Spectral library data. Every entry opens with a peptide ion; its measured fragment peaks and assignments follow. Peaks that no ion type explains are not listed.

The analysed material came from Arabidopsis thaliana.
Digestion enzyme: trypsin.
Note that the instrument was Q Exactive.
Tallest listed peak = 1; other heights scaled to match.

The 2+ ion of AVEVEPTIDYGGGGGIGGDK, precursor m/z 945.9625
	pico 399.223 intens. 0.05 <b4+>
	pico 528.275 intens. 0.02 <b5+>
	pico 546.296 intens. 0.01 <y6+>
	pico 603.312 intens. 0.02 <y7+>
	pico 660.332 intens. 0.02 <y8+>
	pico 682.329 intens. 0.09 <y15++>
	pico 717.362 intens. 0.04 <y9+>
	pico 774.377 intens. 0.12 <y10+>
	pico 937.442 intens. 0.14 <y11+>
	pico 1052.469 intens. 0.20 <y12+>
	pico 1165.559 intens. 0.06 <y13+>
	pico 1266.602 intens. 0.06 <y14+>
	pico 1345.645 intens. 0.07 <b14+>
	pico 1363.654 intens. 1.00 <y15+>
	pico 1474.691 intens. 0.07 <y16-H2O+>
	pico 1492.698 intens. 0.17 <y16+>
	pico 1591.766 intens. 0.04 <y17+>
Confidence: very high, 99%